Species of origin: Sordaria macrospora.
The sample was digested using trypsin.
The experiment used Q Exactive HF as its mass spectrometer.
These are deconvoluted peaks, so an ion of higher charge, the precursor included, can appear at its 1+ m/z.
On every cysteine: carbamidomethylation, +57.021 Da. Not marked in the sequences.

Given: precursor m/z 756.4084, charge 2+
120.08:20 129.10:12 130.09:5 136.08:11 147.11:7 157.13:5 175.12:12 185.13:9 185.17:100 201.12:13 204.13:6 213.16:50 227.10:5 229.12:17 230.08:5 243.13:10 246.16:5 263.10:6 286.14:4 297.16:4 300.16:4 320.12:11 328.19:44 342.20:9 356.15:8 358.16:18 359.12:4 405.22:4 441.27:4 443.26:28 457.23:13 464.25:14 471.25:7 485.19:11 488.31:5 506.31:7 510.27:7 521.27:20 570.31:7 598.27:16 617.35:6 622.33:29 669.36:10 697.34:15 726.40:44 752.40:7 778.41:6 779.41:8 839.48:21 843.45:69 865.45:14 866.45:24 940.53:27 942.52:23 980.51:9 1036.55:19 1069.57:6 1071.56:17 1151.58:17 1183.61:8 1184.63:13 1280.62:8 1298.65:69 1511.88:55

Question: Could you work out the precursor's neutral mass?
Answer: The expression (m/z − 1.00728) × 2 evaluates to 1510.802 Da.

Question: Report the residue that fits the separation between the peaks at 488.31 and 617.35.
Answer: The separation is 129.04, consistent with glutamate (E) at residue mass 129.04.

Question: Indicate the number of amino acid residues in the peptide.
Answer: 13 amino acid residues.

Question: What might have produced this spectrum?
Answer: {"VLDLEVPEEELVK": 0.90}

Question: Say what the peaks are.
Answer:
129.10 y1-18
130.09 y1-17
147.11 y1
185.17 a2
213.16 b2
328.19 b3
342.20 internal LDL
356.15 internal PEE
358.16 internal DLE
441.27 b4
457.23 internal DLEV
471.25 internal LDLE
485.19 internal PEEE
488.31 y4
570.31 b5
598.27 internal PEEEL
617.35 y5
697.34 internal PEEELV
843.45 y7
942.52 y8
1071.56 y9

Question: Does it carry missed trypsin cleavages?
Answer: No, none.

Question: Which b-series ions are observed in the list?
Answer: b2, b3, b4 and b5.

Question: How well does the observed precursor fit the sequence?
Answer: The mass error is -7.1 ppm, as the calculated m/z is 756.4138.